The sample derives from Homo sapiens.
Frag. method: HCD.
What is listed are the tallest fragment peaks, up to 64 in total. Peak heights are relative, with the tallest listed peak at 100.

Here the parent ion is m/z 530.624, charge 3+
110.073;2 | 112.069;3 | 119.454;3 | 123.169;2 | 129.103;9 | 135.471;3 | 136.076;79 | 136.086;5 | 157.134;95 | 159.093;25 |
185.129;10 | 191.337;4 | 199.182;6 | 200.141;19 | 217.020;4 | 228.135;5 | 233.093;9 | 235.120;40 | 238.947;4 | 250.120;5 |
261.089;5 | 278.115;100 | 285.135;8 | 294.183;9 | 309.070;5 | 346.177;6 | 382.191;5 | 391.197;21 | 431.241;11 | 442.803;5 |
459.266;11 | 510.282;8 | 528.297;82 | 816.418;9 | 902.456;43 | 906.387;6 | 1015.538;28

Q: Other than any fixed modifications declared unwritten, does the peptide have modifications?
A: The answer is no.

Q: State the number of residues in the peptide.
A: Residues: 13.

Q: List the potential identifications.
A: {"ALYNIISTWPHFK": "99%"}

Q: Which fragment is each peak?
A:
278.115 → int YN
157.134 → a2
528.297 → y4
136.076 → imm(Y)
902.456 → y7
235.120 → int PH
1015.538 → y8
159.093 → imm(W)
391.197 → int LYN
200.141 → int NI-CO
431.241 → y3
185.129 → b2
294.183 → y2
129.103 → y1-H2O
285.135 → int HF
510.282 → y4-H2O
382.191 → int PHF
228.135 → int NI
250.120 → int YN-CO
110.073 → imm(H)

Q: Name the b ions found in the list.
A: b2.

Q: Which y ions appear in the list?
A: y2, y3, y4, y7 and y8.